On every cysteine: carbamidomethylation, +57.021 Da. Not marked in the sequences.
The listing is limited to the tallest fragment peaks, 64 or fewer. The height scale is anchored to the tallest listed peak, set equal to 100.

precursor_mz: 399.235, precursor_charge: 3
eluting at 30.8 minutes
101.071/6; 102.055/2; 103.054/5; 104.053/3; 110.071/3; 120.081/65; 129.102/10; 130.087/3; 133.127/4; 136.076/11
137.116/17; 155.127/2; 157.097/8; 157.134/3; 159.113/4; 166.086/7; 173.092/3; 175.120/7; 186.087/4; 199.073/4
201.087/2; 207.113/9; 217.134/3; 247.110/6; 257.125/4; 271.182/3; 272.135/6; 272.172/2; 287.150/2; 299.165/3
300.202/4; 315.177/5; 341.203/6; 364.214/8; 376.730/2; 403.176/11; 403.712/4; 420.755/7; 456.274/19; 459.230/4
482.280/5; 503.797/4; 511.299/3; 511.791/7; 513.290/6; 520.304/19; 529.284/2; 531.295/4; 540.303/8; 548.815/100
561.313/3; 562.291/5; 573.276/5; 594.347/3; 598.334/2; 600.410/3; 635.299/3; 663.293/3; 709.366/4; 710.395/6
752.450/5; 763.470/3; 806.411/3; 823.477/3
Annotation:
175.12	y1 +R
272.17	y2 +P
271.18	y4^2+ +RL
364.21	y6^2+ +GE
420.76	y7^2+ +L
456.27	y8^2+ +A
520.30	y9^2+ +Q
548.82	y10^2+ +G
157.10	b2 +VG
710.40	y6-NH3
823.48	y7-NH3
511.79	y9-NH3^2+
540.30	y10-NH3^2+
129.10	a2
186.09	internal-GQ
257.13	internal-GQA
101.07	imm(Q)
102.06	imm(E)
Ranked matches:
1) VGQALGERLPR, firm, 99%
Molecular formula: C51H90N18O15
Cleavages seen: 8 of 10
Organism: Homo sapiens
Neutral mass: 1194.683 Da

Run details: Biological source: Homo sapiens. Experimental condition: extract: whole proteome; method: triplex SILAC (light/medium/heavy), basic reversed-phase fractionation, Q Exactive; silac mix: light DMSO, medium lenalidomide 1 uM, heavy lenalidomide 10 uM; fraction: 01. Proteins were cut into peptides with trypsin. Which fragmentation method? HCD.